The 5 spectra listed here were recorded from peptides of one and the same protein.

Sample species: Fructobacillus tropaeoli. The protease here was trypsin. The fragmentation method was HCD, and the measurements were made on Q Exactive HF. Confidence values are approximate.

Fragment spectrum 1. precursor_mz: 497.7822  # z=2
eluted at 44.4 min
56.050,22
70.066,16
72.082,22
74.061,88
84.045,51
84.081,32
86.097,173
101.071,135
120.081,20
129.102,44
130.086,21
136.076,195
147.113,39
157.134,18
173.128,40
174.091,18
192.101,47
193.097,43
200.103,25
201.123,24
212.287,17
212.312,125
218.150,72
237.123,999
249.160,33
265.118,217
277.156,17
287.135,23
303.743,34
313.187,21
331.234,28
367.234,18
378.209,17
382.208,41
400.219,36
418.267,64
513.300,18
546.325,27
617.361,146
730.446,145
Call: TYLAQSLAK (0.99)
Peak assignments: a1 74.061 | imm Q-NH3 84.045 | imm K-NH3 84.081 | imm L/I 86.097 | imm Q 101.071 | y1-H2O 129.102 | y1-NH3 130.086 | imm Y 136.076 | y1 147.113 | internal-AQ 200.103 | y2-NH3 201.123 | y2 218.150 | a2 237.123 | internal-YL-CO 249.160 | b2 265.118 | internal-YL 277.156 | internal-AQS 287.135 | internal-LAQ 313.187 | y3 331.234 | internal-LAQS 400.219 | y4 418.267 | y5 546.325 | y6 617.361 | y7 730.446

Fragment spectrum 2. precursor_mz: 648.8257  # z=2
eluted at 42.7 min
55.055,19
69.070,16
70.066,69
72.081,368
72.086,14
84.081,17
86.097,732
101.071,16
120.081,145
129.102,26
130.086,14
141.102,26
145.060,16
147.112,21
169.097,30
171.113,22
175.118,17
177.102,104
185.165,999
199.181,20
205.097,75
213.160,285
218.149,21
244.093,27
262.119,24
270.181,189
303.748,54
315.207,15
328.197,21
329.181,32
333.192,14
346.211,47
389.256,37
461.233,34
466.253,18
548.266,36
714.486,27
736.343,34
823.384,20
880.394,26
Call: VIGFGSSTSDQAK (0.99)
Peak assignments: imm V 72.081 | imm K-NH3 84.081 | imm L/I 86.097 | imm Q 101.071 | imm F 120.081 | y1-H2O 129.102 | y1-NH3 130.086 | internal-GS 145.060 | y1 147.112 | internal-IG 171.113 | internal-GF-CO 177.102 | a2 185.165 | internal-GF 205.097 | b2 213.160 | y2 218.149 | internal-DQ 244.093 | internal-GFG 262.119 | b3 270.181 | y3-H2O 328.197 | y3-NH3 329.181 | y3 346.211 | y4 461.233 | y5 548.266 | y7 736.343 | y8 823.384 | y9 880.394

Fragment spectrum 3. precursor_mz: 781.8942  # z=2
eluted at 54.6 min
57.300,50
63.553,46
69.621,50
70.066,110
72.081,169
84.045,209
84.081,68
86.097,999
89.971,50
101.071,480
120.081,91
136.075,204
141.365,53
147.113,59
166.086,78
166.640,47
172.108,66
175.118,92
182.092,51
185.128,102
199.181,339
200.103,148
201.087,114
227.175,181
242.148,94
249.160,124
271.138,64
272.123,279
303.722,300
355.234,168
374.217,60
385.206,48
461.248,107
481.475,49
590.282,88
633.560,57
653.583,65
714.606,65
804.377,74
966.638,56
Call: LLQAADFDVESAQR (0.99)
Peak assignments: imm V 72.081 | imm E-H2O 84.045 | imm L/I 86.097 | imm Q 101.071 | imm F 120.081 | internal-QA-CO 172.108 | y1 175.118 | a2 199.181 | internal-QA 200.103 | b2 227.175 | internal-LQ 242.148 | internal-QAA 271.138 | b3 355.234 | y3 374.217 | y4 461.248 | y5 590.282 | y7 804.377

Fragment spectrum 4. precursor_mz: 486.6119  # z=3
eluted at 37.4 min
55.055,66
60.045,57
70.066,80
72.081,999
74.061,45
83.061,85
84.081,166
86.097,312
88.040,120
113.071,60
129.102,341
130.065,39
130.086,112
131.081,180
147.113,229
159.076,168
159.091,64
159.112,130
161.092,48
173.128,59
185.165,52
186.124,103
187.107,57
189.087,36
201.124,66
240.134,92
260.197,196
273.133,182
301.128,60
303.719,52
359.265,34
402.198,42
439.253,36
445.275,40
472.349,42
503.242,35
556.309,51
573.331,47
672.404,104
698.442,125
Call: ASVTSGKEPELVLK (0.99)
Peak assignments: imm S 60.045 | imm P 70.066 | imm V 72.081 | y1 2+ 74.061 | imm K-NH3 84.081 | imm L/I 86.097 | y1-H2O 129.102 | y1-NH3 130.086 | a2 131.081 | y1 147.113 | b2 159.076 | internal-SV-CO 159.112 | internal-TS-CO 161.092 | internal-VT-CO 173.128 | internal-GK 186.124 | internal-SV 187.107 | internal-TS 189.087 | internal-VT 201.124 | b3-H2O 240.134 | y2 260.197 | y3 359.265 | internal-SGKE 402.198 | internal-PELV 439.253 | y4 472.349 | b6 503.242 | y6 698.442

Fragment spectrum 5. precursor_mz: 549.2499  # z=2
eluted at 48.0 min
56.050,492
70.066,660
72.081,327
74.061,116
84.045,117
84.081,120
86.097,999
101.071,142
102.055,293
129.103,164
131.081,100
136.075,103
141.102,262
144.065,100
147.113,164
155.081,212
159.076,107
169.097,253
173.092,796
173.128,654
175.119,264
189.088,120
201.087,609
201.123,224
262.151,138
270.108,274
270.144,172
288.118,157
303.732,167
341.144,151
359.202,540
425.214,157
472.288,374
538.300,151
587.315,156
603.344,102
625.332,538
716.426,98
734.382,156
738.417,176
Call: DTM(+15.99)FDIPSR (0.99)
Peak assignments: imm P 70.066 | imm T 74.061 | imm L/I 86.097 | y1 175.119 | a2 189.088 | y2 262.151 | y3 359.202 | y4 472.288 | y5 587.315 | y6 734.382
Looks chimeric with: AESALSLYSR, charge 2, m/z 548.78; its peaks: b2 201.087 | b3 288.118 | y3 425.214 | y4 538.300 | y5 625.332 | y6 738.417

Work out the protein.
ATP-dependent Clp protease ATP-binding subunit ClpX (clpX, A0A3F3GX74).

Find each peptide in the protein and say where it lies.
TYLAQSLAK (136-144), LLQAADFDVESAQR (175-188), VIGFGSSTSDQAK (276-288), DTMFDIPSR (391-399), ASVTSGKEPELVLK (410-423).

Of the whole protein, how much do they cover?
Residues covered: 59; residues in the protein: 428; coverage: 14%.